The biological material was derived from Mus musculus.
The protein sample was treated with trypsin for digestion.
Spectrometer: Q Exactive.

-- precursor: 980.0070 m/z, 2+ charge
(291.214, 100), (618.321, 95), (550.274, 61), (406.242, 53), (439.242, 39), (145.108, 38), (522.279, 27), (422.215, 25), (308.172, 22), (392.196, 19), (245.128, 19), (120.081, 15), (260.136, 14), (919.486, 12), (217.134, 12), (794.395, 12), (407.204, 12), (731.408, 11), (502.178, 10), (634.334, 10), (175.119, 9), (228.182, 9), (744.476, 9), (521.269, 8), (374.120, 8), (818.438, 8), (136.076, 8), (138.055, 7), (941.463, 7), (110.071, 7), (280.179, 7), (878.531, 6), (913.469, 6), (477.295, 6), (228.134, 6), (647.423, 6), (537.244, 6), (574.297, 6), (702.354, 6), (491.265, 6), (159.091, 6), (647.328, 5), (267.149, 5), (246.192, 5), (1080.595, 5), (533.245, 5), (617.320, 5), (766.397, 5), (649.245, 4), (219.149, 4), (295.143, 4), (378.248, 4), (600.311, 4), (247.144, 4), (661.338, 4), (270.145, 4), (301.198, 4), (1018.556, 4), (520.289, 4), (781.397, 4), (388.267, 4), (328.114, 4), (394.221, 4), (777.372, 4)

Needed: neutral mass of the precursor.
It comes to 1957.999 Da, via (m/z − 1.00728) × 2.

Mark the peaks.
291.214 y1 +K[iTRAQ4plex]
406.242 y2 +D
521.269 y3 +D
618.321 y4 +P
731.408 y5 +L
818.438 y6 +S
919.486 y7 +T
1018.556 y8 +V
308.172 b1 +[iTRAQ4plex]-Y
422.215 b2 +N
550.274 b3 +Q
647.328 b4 +P
794.395 b5 +F
941.463 b6 +F
600.311 y4-18
533.245 b3-17
777.372 b5-17
280.179 a1
394.221 a2
522.279 a3
766.397 a5
913.469 a6
217.134 PF-28 internal
219.149 FV-28 internal
245.128 PF internal
247.144 FV internal
267.149 FF-28 internal
295.143 FF internal
328.114 PDD internal
392.196 PFF internal
491.265 PFFV internal
120.081 immonium F
136.076 immonium Y
145.108 intact tag

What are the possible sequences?
[iTRAQ4plex]-YNQPFFVTSLPDDK[iTRAQ4plex]
How sure: 99%
Other candidates: n/a

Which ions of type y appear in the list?
y1, y2, y3, y4, y5, y6, y7 and y8.

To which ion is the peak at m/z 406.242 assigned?
It is y2 at m/z 406.242: the last 2 residues (DK), charge 1+.